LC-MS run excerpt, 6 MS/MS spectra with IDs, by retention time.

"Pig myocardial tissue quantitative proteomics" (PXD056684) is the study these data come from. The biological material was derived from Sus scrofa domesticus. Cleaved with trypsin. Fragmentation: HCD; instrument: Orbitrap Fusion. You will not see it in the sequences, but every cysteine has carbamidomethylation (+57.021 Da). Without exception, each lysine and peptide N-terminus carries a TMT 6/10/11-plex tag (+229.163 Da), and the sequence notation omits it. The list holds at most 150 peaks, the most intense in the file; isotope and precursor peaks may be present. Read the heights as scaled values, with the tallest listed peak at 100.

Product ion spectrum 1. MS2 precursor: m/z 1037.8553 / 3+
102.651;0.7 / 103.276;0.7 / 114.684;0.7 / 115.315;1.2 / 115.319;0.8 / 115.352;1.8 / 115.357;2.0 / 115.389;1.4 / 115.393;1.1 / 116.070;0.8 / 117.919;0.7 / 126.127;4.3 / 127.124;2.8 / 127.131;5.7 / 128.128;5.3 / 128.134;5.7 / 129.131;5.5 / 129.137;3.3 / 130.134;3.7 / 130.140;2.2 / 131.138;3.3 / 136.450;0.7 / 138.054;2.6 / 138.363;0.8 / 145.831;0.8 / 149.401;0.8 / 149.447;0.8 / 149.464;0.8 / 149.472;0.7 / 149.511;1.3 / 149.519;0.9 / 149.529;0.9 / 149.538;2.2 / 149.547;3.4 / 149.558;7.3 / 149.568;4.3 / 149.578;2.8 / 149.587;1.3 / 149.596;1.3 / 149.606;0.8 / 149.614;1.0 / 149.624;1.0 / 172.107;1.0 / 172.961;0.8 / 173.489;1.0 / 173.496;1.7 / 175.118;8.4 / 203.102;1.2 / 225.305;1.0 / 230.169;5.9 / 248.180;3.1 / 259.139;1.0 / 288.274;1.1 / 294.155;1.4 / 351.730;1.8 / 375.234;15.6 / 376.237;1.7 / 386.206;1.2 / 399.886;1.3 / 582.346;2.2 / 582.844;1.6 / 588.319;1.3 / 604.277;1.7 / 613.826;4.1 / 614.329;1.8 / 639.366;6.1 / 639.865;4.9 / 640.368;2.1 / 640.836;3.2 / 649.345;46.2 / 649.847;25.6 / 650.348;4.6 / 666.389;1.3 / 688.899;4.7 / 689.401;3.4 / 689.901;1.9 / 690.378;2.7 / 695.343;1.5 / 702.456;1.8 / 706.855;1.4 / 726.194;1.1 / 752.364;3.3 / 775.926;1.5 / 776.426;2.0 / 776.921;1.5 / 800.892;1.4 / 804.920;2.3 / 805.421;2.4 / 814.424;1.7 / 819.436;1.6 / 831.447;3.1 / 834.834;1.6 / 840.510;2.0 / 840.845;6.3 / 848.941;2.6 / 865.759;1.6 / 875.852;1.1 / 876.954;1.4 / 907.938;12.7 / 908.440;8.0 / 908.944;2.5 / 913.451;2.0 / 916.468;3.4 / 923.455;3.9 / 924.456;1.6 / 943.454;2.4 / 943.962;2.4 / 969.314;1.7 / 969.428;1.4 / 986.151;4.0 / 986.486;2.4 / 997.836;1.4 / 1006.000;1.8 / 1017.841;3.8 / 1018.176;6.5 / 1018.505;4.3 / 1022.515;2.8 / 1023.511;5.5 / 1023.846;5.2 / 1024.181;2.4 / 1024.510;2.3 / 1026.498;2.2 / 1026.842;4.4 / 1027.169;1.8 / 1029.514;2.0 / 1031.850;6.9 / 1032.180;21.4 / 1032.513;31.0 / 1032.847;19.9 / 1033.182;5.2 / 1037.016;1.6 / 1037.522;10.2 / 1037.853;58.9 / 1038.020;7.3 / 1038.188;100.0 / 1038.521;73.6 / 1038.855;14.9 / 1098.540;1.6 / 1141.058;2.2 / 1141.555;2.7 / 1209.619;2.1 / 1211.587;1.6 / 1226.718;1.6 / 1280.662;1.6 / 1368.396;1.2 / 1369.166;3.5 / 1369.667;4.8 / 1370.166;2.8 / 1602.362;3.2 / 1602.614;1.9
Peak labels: 175.118 [y1 +R], 375.234 [y3 +VT], 690.378 [y6 +VTD], 916.468 [y8 +PE], 613.826 [y11²⁺ +PGR], 649.345 [y12²⁺ +A], 706.855 [y13²⁺ +D], 804.920 [y15²⁺ +PV], 1141.058 [y21²⁺], 865.759 [y24³⁺ +ASR], 588.319 [b4], 831.447 [b6 +SR], 695.343 [b11²⁺], 752.364 [b12²⁺ +N], 800.892 [b13²⁺ +P], 907.938 [b15²⁺ +VD], 943.454 [b16²⁺ +A], 1098.540 [b19²⁺ +PGR], 1211.587 [b21²⁺ +PE], 1369.166 [b24²⁺ +VTD], 259.139 [y2-NH3], 1209.619 [y11-NH3], 1280.662 [y12-NH3], 640.836 [y12-NH3²⁺], 814.424 [b6-NH3], 1031.850 [precursor-H2O³⁺], 1032.180 [precursor-NH3³⁺], 1037.853 [precursor³⁺], 230.169 [whole tag], 126.127 [reporter ion], 127.124 [reporter ion], 127.131 [reporter ion], 128.128 [reporter ion], 128.134 [reporter ion], 129.131 [reporter ion], 129.137 [reporter ion], 130.134 [reporter ion], 130.140 [reporter ion], 131.138 [reporter ion], 376.237 [y3 isotope], 614.329 [y11²⁺ isotope], 649.847 [y12²⁺ isotope], 650.348 [y12²⁺ 2nd isotope], 805.421 [y15²⁺ isotope], 908.440 [b15²⁺ isotope], 908.944 [b15²⁺ 2nd isotope], 943.962 [b16²⁺ isotope], 1032.513 [precursor-NH3³⁺ isotope], 1032.847 [precursor-NH3³⁺ 2nd isotope], 1033.182 [precursor-NH3³⁺ 3rd isotope], 1038.188 [precursor³⁺ isotope], 1038.521 [precursor³⁺ 2nd isotope], 1038.855 [precursor³⁺ 3rd isotope], 1141.555 [y21²⁺ isotope], 1369.667 [b24²⁺ isotope], 1370.166 [b24²⁺ 2nd isotope]
Candidates, best first:
1. ASEASRPMMAQNPVDAPGRPEVTDVTR [99%]

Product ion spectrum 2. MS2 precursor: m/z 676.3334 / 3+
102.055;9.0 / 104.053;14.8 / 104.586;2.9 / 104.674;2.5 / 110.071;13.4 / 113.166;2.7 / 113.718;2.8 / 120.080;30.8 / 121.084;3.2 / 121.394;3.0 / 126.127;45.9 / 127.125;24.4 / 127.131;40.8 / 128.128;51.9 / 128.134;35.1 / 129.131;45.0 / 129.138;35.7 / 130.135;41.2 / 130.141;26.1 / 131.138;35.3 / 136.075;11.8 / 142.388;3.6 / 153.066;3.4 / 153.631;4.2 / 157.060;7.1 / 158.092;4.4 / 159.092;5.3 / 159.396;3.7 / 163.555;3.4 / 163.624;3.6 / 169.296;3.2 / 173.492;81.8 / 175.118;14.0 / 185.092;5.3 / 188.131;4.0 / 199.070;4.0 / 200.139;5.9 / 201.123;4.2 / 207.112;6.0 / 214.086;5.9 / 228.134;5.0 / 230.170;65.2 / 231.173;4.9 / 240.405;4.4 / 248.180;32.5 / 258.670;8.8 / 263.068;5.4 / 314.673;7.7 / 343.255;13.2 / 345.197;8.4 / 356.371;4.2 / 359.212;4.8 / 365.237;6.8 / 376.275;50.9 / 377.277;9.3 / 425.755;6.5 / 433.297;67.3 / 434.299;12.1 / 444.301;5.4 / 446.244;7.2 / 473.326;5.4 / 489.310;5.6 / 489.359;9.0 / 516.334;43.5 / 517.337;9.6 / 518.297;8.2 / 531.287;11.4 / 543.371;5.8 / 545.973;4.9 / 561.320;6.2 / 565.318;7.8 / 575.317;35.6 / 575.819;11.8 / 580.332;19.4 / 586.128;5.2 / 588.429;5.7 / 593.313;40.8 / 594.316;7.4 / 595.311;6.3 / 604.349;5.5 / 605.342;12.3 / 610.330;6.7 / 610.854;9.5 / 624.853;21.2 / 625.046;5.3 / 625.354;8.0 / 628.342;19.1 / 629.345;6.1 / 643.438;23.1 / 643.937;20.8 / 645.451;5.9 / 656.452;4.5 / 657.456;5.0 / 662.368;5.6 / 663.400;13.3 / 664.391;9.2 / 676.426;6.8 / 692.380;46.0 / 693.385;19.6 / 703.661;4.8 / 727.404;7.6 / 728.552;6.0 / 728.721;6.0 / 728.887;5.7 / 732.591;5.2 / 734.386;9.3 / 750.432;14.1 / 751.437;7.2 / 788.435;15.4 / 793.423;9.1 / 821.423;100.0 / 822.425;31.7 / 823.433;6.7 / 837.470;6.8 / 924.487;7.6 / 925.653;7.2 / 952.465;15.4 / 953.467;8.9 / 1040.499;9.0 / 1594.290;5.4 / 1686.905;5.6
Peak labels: 376.275 [y1 +K], 433.297 [y2 +G], 580.332 [y3 +M[+15.9949]], 727.404 [y4 +F], 359.212 [b1 +E], 446.244 [b2 +S], 593.313 [b3 +F], 692.380 [b4 +V], 821.423 [b5 +E], 952.465 [b6 +M], 516.334 [y3-CH4SO], 663.400 [y4-CH4SO], 750.432 [y5-CH4SO], 837.470 [y6-CH4SO], 565.318 [a3], 793.423 [a5], 102.055 [immonium E], 104.053 [immonium M], 120.080 [immonium F], 230.170 [whole tag], 126.127 [reporter ion], 127.125 [reporter ion], 127.131 [reporter ion], 128.128 [reporter ion], 128.134 [reporter ion], 129.131 [reporter ion], 129.138 [reporter ion], 130.135 [reporter ion], 130.141 [reporter ion], 131.138 [reporter ion], 121.084 [immonium F isotope], 231.173 [whole tag isotope], 377.277 [y1 isotope], 434.299 [y2 isotope], 517.337 [y3-CH4SO isotope], 594.316 [b3 isotope], 693.385 [b4 isotope], 751.437 [y5-CH4SO isotope], 822.425 [b5 isotope], 823.433 [b5 2nd isotope], 953.467 [b6 isotope]
Candidates, best first:
1. ESFVEMSSSSFM[+15.9949]GK [99%]

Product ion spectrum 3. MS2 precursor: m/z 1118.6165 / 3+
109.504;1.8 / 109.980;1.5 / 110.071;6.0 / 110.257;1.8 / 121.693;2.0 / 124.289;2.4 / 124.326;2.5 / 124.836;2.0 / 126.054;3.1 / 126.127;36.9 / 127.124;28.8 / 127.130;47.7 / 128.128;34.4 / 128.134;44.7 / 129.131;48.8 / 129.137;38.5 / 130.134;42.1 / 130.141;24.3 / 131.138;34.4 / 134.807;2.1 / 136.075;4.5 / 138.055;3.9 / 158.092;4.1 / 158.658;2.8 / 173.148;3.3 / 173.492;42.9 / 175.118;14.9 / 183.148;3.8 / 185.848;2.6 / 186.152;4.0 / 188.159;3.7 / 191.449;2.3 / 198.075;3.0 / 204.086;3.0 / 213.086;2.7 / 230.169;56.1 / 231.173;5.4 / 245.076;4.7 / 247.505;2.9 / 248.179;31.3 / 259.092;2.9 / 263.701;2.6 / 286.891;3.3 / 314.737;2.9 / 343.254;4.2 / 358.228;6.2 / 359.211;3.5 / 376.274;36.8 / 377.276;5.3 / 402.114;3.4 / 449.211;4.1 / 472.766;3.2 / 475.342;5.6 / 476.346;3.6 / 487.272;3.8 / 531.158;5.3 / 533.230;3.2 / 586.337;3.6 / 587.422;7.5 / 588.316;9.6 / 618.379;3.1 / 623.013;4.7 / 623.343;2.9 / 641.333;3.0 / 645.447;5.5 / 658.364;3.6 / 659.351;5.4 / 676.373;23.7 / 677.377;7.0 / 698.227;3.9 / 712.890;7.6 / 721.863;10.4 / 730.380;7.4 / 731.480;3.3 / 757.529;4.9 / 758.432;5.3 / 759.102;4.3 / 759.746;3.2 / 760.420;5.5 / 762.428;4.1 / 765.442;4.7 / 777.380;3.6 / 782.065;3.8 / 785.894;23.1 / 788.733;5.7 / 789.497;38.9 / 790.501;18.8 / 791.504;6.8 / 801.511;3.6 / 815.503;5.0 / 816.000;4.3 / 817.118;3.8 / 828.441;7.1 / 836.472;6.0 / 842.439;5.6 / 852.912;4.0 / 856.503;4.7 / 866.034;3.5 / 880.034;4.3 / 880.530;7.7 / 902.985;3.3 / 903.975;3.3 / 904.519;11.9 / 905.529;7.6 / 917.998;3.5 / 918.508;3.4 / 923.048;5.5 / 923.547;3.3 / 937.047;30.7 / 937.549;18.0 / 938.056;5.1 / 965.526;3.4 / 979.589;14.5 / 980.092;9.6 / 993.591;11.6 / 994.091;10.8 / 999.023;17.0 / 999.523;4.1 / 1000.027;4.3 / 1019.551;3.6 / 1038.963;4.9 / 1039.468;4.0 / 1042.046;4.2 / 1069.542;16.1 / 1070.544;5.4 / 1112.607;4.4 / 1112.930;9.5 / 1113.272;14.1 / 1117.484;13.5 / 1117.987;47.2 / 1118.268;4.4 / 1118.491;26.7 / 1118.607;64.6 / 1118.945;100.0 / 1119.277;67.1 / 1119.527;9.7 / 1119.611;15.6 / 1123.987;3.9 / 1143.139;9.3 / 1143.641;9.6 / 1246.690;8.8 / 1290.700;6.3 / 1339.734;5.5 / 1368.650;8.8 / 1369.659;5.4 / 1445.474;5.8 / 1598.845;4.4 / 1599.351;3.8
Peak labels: 175.118 [y1 +R], 676.373 [y6], 1069.542 [y9 +YMV], 1368.650 [y12 +PSD], 587.422 [b1 +K], 757.529 [b3 +GL], 815.503 [b9²⁺], 880.034 [b10²⁺ +E], 937.047 [b11²⁺ +N], 993.591 [b12²⁺ +L], 1143.139 [b15²⁺ +PSD], 1339.734 [b18²⁺ +YMV], 158.092 [y1-NH3], 449.211 [y4-NH3], 658.364 [y6-H2O], 659.351 [y6-NH3], 1112.607 [precursor-H2O³⁺], 1118.607 [precursor³⁺], 136.075 [immonium Y], 230.169 [whole tag], 126.127 [reporter ion], 127.124 [reporter ion], 127.130 [reporter ion], 128.128 [reporter ion], 128.134 [reporter ion], 129.131 [reporter ion], 129.137 [reporter ion], 130.134 [reporter ion], 130.141 [reporter ion], 131.138 [reporter ion], 231.173 [whole tag isotope], 677.377 [y6 isotope], 816.000 [b9²⁺ isotope], 880.530 [b10²⁺ isotope], 937.549 [b11²⁺ isotope], 938.056 [b11²⁺ 2nd isotope], 994.091 [b12²⁺ isotope], 1070.544 [y9 isotope], 1118.945 [precursor³⁺ isotope], 1119.277 [precursor³⁺ 2nd isotope], 1119.611 [precursor³⁺ 3rd isotope], 1143.641 [b15²⁺ isotope], 1369.659 [y12 isotope]
Candidates, best first:
1. KGLLSGEEKENLPSDYMVPIFSGR [90%]

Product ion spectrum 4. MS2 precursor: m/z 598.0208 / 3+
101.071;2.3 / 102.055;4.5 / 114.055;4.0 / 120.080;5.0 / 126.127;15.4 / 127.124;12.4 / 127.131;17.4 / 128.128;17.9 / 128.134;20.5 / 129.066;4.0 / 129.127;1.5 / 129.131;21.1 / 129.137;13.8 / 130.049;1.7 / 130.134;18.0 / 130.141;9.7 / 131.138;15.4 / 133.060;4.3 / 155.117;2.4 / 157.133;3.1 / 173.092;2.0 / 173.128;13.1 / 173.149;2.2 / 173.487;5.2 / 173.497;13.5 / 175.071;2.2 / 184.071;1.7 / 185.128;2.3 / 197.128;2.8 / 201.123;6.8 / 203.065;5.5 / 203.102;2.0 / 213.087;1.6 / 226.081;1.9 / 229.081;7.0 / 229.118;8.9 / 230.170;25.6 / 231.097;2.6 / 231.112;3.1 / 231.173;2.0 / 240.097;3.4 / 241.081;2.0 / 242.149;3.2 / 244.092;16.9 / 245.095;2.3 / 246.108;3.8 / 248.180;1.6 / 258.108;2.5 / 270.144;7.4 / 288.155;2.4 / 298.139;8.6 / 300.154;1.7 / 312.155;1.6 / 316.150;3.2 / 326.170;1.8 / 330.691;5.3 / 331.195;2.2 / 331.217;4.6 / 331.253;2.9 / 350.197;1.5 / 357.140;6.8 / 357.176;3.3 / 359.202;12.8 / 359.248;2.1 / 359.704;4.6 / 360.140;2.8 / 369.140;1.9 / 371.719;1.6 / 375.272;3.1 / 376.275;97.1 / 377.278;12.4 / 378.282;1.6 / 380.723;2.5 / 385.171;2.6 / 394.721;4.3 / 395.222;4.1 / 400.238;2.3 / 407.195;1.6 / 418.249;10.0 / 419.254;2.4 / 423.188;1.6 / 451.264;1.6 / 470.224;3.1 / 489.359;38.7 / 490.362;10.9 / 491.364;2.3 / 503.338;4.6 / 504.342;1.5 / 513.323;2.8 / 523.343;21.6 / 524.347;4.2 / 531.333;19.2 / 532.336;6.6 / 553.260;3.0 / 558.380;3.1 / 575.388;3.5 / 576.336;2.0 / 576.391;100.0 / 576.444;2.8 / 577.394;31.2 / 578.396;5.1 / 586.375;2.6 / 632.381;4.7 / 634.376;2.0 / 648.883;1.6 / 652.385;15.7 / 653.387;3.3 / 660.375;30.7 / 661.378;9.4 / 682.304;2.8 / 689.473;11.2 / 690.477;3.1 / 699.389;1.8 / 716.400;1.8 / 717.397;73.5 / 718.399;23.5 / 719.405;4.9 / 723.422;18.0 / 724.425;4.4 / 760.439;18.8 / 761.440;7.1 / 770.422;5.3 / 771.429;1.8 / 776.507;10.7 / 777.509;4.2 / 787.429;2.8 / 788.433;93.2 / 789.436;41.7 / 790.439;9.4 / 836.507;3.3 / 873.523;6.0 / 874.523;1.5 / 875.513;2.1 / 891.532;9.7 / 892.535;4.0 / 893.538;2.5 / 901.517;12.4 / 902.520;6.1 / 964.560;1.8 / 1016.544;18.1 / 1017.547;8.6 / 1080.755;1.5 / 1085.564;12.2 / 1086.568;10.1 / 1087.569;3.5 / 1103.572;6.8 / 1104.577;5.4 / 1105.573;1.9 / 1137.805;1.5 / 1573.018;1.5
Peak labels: 376.275 [y1 +K], 489.359 [y2 +L], 576.391 [y3 +S], 689.473 [y4 +L], 776.507 [y5 +S], 891.532 [y6 +D], 331.217 [b1 +T], 418.249 [b2 +S], 531.333 [b3 +L], 660.375 [b4 +E], 717.397 [b5 +G], 788.433 [b6 +A], 901.517 [b7 +L], 1016.544 [b8 +D], 1103.572 [b9 +S], 359.248 [y1-NH3], 558.380 [y3-H2O], 873.523 [y6-H2O], 400.238 [b2-H2O], 513.323 [b3-H2O], 699.389 [b5-H2O], 770.422 [b6-H2O], 1085.564 [b9-H2O], 503.338 [a3], 632.381 [a4], 760.439 [a6], 101.071 [int. GA-CO], 129.066 [int. GA], 157.133 [int. AL-CO], 173.128 [int. SL-CO], 175.071 [int. DS-CO], 185.128 [int. AL], 201.123 [int. SL], 203.065 [int. DS], 229.118 [int. LD], 240.097 [int. EGA-H2O], 242.149 [int. GAL], 258.108 [int. EGA], 270.144 [int. SLS-H2O], 288.155 [int. SLS], 298.139 [int. LDS-H2O], 300.154 [int. LEG], 316.150 [int. LDS], 357.176 [int. GALD], 102.055 [immonium E], 230.170 [whole tag], 126.127 [reporter ion], 127.124 [reporter ion], 127.131 [reporter ion], 128.128 [reporter ion], 128.134 [reporter ion], 129.127 [reporter ion], 129.131 [reporter ion], 129.137 [reporter ion], 130.134 [reporter ion], 130.141 [reporter ion], 131.138 [reporter ion], 231.173 [whole tag isotope], 377.278 [y1 isotope], 378.282 [y1 2nd isotope], 419.254 [b2 isotope], 490.362 [y2 isotope], 491.364 [y2 2nd isotope], 504.342 [a3 isotope], 532.336 [b3 isotope], 577.394 [y3 isotope], 578.396 [y3 2nd isotope], 661.378 [b4 isotope], 690.477 [y4 isotope], 718.399 [b5 isotope], 719.405 [b5 2nd isotope], 761.440 [a6 isotope], 771.429 [b6-H2O isotope], 777.509 [y5 isotope], 789.436 [b6 isotope], 790.439 [b6 2nd isotope], 874.523 [y6-H2O isotope], 892.535 [y6 isotope], 893.538 [y6 2nd isotope], 902.520 [b7 isotope], 1017.547 [b8 isotope], 1086.568 [b9-H2O isotope], 1087.569 [b9-H2O 2nd isotope], 1104.577 [b9 isotope], 1105.573 [b9 2nd isotope]
Candidates, best first:
1. TSLEGALDSLSLK [99%]

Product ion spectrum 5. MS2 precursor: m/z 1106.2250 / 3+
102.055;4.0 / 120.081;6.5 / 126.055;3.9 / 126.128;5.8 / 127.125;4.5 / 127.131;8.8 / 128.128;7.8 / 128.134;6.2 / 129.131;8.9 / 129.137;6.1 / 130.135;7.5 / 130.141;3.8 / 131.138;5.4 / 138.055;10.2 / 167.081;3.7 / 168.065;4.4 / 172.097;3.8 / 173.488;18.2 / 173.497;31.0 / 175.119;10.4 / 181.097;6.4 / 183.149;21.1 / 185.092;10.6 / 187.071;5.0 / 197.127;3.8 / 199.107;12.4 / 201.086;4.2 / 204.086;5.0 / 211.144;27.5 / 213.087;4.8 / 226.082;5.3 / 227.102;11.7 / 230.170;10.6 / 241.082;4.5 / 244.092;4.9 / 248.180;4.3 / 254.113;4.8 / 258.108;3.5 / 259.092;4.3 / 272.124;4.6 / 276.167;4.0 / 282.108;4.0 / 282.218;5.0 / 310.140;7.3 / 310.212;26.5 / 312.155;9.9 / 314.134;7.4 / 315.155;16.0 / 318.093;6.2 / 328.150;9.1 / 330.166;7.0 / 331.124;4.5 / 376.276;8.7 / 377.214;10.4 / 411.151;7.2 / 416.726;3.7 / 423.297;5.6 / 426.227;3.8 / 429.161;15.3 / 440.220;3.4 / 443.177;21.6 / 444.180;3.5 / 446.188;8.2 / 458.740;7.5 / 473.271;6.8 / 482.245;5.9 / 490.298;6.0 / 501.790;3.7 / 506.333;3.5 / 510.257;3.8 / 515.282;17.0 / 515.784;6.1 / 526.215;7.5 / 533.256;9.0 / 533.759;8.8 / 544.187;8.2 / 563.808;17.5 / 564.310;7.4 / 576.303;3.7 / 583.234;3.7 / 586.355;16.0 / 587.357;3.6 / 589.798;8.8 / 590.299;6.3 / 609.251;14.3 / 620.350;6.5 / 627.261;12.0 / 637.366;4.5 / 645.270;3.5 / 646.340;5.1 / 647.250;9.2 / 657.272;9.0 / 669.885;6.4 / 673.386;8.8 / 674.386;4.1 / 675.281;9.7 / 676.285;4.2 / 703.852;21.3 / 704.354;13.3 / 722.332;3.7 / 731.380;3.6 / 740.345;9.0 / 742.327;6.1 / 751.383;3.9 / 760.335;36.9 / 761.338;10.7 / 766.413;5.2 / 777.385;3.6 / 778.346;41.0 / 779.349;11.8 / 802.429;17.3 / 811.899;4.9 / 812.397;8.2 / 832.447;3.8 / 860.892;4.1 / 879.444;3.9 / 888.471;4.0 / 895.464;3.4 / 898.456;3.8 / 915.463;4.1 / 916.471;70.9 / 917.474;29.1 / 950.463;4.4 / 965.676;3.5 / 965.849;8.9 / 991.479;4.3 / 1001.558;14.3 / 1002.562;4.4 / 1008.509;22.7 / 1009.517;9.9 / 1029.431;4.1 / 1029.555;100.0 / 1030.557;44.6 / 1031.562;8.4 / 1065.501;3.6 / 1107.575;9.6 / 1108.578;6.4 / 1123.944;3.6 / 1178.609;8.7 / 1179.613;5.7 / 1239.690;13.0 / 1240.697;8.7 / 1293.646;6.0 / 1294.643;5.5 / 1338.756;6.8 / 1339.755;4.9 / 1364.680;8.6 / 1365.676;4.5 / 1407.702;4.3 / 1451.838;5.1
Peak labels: 175.119 [y1 +R], 751.383 [y6], 879.444 [y7 +Q], 440.220 [y7²⁺], 1065.501 [y8 +W], 533.256 [y8²⁺], 1178.609 [y9 +L], 589.798 [y9²⁺], 802.429 [b9²⁺], 1407.702 [b18²⁺], 230.170 [whole tag], 126.128 [reporter ion], 127.125 [reporter ion], 127.131 [reporter ion], 128.128 [reporter ion], 128.134 [reporter ion], 129.131 [reporter ion], 129.137 [reporter ion], 130.135 [reporter ion], 130.141 [reporter ion], 131.138 [reporter ion], 533.759 [y8²⁺ isotope], 590.299 [y9²⁺ isotope], 1179.613 [y9 isotope]
Candidates, best first:
1. KMVDRWQNSHTHCLWQM[+15.9949]TLSQR [90%]

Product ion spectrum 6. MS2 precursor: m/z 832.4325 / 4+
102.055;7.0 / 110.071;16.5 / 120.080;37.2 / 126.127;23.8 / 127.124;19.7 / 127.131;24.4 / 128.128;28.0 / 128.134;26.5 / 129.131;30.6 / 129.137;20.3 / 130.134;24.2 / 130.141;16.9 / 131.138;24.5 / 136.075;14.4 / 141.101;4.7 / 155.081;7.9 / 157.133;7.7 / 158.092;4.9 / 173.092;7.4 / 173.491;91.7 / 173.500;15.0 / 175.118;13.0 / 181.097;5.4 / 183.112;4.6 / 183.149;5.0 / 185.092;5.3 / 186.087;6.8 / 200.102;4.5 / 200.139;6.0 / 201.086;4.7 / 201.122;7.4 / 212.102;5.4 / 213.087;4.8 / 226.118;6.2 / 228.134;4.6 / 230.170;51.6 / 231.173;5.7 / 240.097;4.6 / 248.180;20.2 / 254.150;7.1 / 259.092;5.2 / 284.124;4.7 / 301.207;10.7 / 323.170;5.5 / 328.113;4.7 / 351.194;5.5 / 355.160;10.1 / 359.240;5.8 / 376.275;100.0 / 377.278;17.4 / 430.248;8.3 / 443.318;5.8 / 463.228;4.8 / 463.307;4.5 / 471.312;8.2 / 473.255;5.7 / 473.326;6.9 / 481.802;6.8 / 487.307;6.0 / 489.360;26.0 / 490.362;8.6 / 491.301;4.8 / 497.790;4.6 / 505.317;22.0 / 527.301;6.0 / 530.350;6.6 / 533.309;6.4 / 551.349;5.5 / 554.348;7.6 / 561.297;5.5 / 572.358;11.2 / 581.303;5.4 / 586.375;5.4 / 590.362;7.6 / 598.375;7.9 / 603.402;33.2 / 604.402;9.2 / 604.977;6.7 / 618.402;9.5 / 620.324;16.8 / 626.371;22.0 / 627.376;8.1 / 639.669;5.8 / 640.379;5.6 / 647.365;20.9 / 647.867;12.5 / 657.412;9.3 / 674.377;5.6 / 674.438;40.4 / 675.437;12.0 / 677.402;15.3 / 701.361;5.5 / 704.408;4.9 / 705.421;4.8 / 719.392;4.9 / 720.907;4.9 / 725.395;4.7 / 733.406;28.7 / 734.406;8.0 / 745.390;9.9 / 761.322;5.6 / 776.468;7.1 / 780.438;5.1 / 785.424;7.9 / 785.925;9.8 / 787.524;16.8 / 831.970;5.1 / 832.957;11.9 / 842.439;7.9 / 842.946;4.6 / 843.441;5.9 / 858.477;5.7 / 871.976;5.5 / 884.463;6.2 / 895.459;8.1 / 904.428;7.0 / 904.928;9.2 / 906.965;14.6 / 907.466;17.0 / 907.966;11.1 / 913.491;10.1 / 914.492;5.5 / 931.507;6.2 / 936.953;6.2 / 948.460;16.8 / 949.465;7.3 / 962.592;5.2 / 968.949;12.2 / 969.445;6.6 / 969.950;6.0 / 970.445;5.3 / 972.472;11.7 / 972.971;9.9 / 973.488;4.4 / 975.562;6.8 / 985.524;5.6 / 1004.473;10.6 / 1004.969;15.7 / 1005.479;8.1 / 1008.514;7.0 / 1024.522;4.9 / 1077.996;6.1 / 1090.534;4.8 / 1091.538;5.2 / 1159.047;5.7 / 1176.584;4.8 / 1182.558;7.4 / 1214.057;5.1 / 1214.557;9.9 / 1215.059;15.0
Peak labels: 376.275 [y1 +K], 489.360 [y2 +L], 603.402 [y3 +N], 674.438 [y4 +A], 787.524 [y5 +L], 301.207 [b1 +A], 471.312 [b3 +GL], 572.358 [b4 +T], 719.392 [b5 +M[+15.9949]], 948.460 [b7 +ND], 1176.584 [b9 +ID], 904.428 [b14²⁺], 968.949 [b15²⁺ +E], 1004.473 [b16²⁺ +A], 1077.996 [b17²⁺ +F], 1214.057 [b20²⁺ +SGQ], 586.375 [y3-NH3], 657.412 [y4-NH3], 554.348 [b4-H2O], 884.463 [b7-CH4SO], 443.318 [a3], 102.055 [immonium E], 110.071 [immonium H], 120.080 [immonium F], 230.170 [whole tag], 126.127 [reporter ion], 127.124 [reporter ion], 127.131 [reporter ion], 128.128 [reporter ion], 128.134 [reporter ion], 129.131 [reporter ion], 129.137 [reporter ion], 130.134 [reporter ion], 130.141 [reporter ion], 131.138 [reporter ion], 231.173 [whole tag isotope], 377.278 [y1 isotope], 490.362 [y2 isotope], 604.402 [y3 isotope], 675.437 [y4 isotope], 904.928 [b14²⁺ isotope], 949.465 [b7 isotope], 969.445 [b15²⁺ isotope], 969.950 [b15²⁺ 2nd isotope], 970.445 [b15²⁺ 3rd isotope], 1004.969 [b16²⁺ isotope], 1214.557 [b20²⁺ isotope], 1215.059 [b20²⁺ 2nd isotope]
Candidates, best first:
1. AGLTM[+15.9949]NDIDAFEFHEAFSGQILANLK [99%]